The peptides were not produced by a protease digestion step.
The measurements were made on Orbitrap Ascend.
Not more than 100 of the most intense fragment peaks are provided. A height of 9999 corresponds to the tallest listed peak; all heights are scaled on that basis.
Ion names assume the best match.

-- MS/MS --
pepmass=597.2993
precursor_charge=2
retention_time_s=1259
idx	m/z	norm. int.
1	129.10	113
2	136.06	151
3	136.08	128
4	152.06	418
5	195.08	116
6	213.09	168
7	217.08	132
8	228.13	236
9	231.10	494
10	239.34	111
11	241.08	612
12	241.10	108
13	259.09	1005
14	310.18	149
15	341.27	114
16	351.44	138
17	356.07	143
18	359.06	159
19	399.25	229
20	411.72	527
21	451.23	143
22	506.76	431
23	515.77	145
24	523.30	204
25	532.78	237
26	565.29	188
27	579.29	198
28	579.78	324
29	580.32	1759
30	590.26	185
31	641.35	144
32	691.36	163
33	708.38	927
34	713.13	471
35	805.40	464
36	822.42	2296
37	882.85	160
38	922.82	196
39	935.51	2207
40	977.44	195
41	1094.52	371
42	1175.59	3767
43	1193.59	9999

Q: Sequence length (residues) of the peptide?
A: The peptide has 10 residues.

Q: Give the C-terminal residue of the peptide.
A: Y, that is, tyrosine.

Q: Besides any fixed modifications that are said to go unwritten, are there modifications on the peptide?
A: No, there is none to report.

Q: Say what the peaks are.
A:
| m/z | ion |
|---|---|
| 310.18 | y(2)+ +KY |
| 523.30 | y(4)+ +GR |
| 580.32 | y(5)+ +G |
| 708.38 | y(6)+ +Q |
| 822.42 | y(7)+ +N |
| 411.72 | y(7)++ |
| 935.51 | y(8)+ +I |
| 532.78 | y(9)++ +E |
| 259.09 | b(2)+ +EE |
| 506.76 | b(9)++ |
| 691.36 | y(6)-NH3+ |
| 805.40 | y(7)-NH3+ |
| 241.08 | b(2)-H2O+ |
| 231.10 | a(2)+ |
| 1193.59 | parent+ |
| 399.25 | internal GGRK |
| 136.08 | immonium Y |

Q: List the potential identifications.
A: EEINQGGRKY
Assignment confidence: 0.99
Alternative assignments: nothing close

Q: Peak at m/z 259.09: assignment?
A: What appears at m/z 259.09 is b(2)+, namely the first 2 residues (EE), charge 1+.

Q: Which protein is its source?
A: LINE-1 type transposase domain-containing protein 1 (L1TD1, Q5T7N2), residues 321 to 330.